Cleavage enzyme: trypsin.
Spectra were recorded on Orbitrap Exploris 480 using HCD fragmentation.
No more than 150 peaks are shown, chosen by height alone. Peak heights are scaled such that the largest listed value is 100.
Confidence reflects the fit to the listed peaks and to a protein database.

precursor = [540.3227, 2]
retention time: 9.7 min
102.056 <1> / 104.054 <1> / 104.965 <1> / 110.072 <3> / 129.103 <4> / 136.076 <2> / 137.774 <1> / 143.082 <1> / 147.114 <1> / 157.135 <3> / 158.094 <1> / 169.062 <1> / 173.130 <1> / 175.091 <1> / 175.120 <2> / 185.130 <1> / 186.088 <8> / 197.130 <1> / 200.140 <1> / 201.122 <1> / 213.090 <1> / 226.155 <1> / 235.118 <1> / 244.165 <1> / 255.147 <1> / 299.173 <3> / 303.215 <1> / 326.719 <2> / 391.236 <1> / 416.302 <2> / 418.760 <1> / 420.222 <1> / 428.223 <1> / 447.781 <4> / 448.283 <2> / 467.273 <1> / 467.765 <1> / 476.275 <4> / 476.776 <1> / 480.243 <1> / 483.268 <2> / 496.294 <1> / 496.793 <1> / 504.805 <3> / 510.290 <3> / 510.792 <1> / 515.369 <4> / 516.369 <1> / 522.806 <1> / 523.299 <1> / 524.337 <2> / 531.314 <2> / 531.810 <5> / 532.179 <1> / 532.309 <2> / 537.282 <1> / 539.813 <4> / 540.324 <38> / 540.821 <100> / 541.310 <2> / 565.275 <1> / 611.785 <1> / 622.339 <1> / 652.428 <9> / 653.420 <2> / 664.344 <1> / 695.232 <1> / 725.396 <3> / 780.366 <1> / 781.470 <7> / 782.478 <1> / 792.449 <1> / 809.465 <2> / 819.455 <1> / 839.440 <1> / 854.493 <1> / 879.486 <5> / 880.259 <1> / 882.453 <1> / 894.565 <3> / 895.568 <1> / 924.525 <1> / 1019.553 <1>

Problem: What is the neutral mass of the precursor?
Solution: Computed: 1078.631 Da. Method: (m/z − 1.00728) × 2.

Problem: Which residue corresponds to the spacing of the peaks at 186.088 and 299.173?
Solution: A residue mass of 113.084, that of leucine or isoleucine (L/I), matches the observed gap of 113.085.

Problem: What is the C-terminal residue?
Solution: It is lysine (K).

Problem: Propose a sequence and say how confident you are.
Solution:
1. ANLEHVLRK	99%

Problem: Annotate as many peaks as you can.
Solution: 147.114 = y1 +K, 303.215 = y2 +R, 416.302 = y3 +L, 515.369 = y4 +V, 652.428 = y5 +H, 326.719 = y5(2+), 781.470 = y6 +E, 391.236 = y6(2+), 894.565 = y7 +L, 447.781 = y7(2+), 504.805 = y8(2+) +N, 186.088 = b2 +AN, 299.173 = b3 +L, 565.275 = b5 +EH, 664.344 = b6 +V, 467.273 = b8(2+) +LR, 129.103 = y1-H2O, 496.294 = y8-NH3(2+), 169.062 = b2-NH3, 158.094 = a2, 537.282 = a5, 531.314 = precursor-H2O(2+), 531.810 = precursor-NH3(2+), 540.324 = precursor(2+), 102.056 = E immonium, 110.072 = H immonium, 448.283 = y7(2+) iso1, 496.793 = y8-NH3(2+) iso1, 516.369 = y4 iso1, 532.309 = precursor-NH3(2+) iso1, 782.478 = y6 iso1, 895.568 = y7 iso1